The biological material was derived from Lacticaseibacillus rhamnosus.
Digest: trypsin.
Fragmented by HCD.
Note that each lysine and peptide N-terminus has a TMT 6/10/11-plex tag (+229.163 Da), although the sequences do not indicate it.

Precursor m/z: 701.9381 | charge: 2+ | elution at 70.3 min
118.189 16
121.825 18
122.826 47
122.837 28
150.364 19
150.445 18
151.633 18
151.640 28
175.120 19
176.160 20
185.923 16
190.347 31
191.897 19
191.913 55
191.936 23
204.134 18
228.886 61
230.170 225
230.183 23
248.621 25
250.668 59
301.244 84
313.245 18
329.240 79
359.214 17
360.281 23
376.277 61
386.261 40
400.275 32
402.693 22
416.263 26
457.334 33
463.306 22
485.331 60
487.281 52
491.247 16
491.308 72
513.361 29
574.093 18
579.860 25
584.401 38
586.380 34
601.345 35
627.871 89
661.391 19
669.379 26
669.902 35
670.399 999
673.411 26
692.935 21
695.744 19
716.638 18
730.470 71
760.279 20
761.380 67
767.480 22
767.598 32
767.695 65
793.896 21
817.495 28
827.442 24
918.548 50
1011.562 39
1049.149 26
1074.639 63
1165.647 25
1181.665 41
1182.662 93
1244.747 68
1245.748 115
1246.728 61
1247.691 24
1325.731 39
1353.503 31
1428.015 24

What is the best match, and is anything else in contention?
VGVTSPAVSK (very strong)

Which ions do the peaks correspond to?
mz,ion
376.277,y1
463.306,y2
730.470,y5
817.495,y6
918.548,y7
1074.639,y9
329.240,b1
386.261,b2
485.331,b3
586.380,b4
673.411,b5
301.244,a1
457.334,a3
692.935,parent-H2O++
230.170,tag ion

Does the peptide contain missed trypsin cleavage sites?
None present.